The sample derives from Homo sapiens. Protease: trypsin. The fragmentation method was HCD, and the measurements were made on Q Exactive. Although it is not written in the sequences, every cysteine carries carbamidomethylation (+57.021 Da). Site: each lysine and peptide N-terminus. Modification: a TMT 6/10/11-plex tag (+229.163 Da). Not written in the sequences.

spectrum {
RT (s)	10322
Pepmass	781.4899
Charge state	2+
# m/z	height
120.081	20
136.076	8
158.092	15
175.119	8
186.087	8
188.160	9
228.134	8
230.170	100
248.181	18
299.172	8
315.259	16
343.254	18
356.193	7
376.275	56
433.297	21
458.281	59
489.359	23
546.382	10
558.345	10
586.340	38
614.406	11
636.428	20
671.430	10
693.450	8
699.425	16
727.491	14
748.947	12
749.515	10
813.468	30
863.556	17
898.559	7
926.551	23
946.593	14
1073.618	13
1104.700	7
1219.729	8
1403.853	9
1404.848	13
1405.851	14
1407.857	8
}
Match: LDQINLFLK
Posterior probability: 0.99
Other possibilities: -
Mods: only the fixed ones; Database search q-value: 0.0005; Residues whose order the peaks leave open: none
Ions assigned:
m/z 120.081: immonium F
m/z 228.134: internal-IN
m/z 230.170: tag ion
m/z 315.259: a1
m/z 343.254: b1
m/z 356.193: internal-QIN
m/z 376.275: y1
m/z 458.281: b2
m/z 489.359: y2
m/z 558.345: a3
m/z 586.340: b3
m/z 636.428: y3
m/z 671.430: a4
m/z 699.425: b4
m/z 749.515: y4
m/z 813.468: b5
m/z 863.556: y5
m/z 898.559: a6
m/z 926.551: b6
m/z 1073.618: b7
m/z 1104.700: y7
m/z 1219.729: y8